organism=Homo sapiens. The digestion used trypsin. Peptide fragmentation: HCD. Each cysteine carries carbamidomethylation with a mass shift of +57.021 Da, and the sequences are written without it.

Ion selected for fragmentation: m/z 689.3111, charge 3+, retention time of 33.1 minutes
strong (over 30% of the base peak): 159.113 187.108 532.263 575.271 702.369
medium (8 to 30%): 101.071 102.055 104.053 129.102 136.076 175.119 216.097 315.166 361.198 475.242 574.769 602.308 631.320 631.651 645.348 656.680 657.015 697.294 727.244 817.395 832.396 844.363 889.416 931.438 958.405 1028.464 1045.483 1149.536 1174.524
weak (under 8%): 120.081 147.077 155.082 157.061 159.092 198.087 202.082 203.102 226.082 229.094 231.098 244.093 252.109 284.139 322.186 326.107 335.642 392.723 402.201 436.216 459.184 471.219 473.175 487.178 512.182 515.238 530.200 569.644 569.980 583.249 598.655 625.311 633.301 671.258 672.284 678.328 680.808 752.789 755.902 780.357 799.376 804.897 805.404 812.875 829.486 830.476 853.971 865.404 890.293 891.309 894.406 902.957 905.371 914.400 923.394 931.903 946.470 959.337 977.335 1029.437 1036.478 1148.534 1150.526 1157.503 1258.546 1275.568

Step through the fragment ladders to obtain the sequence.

Precursor at m/z 689.3111 and 3+, hence neutral mass 2064.911 Da.

y ions in order from the C-terminus, measured from water plus a proton (19.018):
y1 175.119: +156.101 = R
y2 361.198: +186.079 = W
y3 475.242: +114.044 = N
y4 532.263: +57.021 = G
y5 645.348: +113.085 = L/I
y6 702.369: +57.021 = G
y7 817.395: +115.026 = a gap consistent with D
y8 931.438: +114.043 = N
y9 1045.483: +114.045 = N
y10 1174.524: +129.041 = E
y11 1275.568: +101.044 = T
Last y -> MH+ (whole peptide): 790.35 = a stretch of undetermined residues

Beginning at a proton (1.007), read the b ions from the N-terminus:
b2 187.108: +186.101 = maybe S + V; order not shown
b3 315.166: +128.058 = Q
b4 402.201: +87.035 = S

From b 402.201, y 1275.568 and the neutral mass: 389.16 = a stretch of undetermined residues

These singly charged ions give only part of the sequence: [gap 186.101]QS[gap 389.16]TENN[gap 115.026]GLGNWR. Mass does not tell L from I, so L stands for either.

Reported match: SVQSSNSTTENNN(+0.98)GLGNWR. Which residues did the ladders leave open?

- SV: calculated 186.100, observed 186.101
- SNST: calculated 389.155, observed 389.16
- N(+0.98): calculated 115.027, observed 115.026
The whole peptide comes to 2064.910 Da, against 2064.911 measured.

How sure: 99%
Annotated peaks: 532.263: y_4; 159.113: a_2; 702.369: y_6; 187.108: b_2; 817.395: y_7; 175.119: y_1; 101.071: imm(Q); 645.348: y_5; 315.166: b_3; 1045.483: y_9; 931.438: y_8; 361.198: y_2; 475.242: y_3; 1174.524: y_10; 1028.464: y_9-17; 216.097: internal QS; 102.055: imm(E); 231.098: internal TE; 1157.503: y_10-17; 244.093: internal EN; 1275.568: y_11; 402.201: b_4; 515.238: y_4-17; 202.082: internal SN; 229.094: internal NN; 226.082: internal EN-18; 159.092: imm(W); 203.102: internal TT; 931.903: y_17-17(2+); 198.087: internal QS-18; 471.219: b_5-18; 1258.546: y_11-17; 459.184: internal TENN